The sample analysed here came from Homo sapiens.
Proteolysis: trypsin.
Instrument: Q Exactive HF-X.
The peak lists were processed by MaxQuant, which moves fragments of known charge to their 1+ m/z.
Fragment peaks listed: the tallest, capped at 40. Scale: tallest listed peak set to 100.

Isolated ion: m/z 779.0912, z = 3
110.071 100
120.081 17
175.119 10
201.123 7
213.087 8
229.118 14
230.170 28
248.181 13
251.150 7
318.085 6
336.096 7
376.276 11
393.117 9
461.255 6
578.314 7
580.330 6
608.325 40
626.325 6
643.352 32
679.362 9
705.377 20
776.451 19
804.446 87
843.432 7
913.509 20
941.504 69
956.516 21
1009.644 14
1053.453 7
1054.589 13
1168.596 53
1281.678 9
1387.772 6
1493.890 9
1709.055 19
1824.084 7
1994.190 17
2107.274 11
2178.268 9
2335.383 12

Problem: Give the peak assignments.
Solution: 175.119: y1, 643.352: y7, 843.432: y9, 956.516: y10, 1168.596: y12, 1281.678: y13, 461.255: b3, 608.325: b4, 705.377: b5, 804.446: b6, 941.504: b7, 1054.589: b8, 626.325: y7-NH3, 580.330: a4, 776.451: a6, 913.509: a7, 201.123: int. DI-CO, 213.087: int. PD, 229.118: int. DI, 251.150: int. HL, 110.071: Imm-H, 120.081: Imm-F, 230.170: cleaved tag

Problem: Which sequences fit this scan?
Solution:
* [TMT6plex]-SSGFPVHLLPDIAEPGSVAGR, 99%

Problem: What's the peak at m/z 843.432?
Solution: m/z 843.432: y9, the last 9 residues (AEPGSVAGR), charge 1+.

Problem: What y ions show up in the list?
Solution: y1, y7, y9, y10, y12 and y13.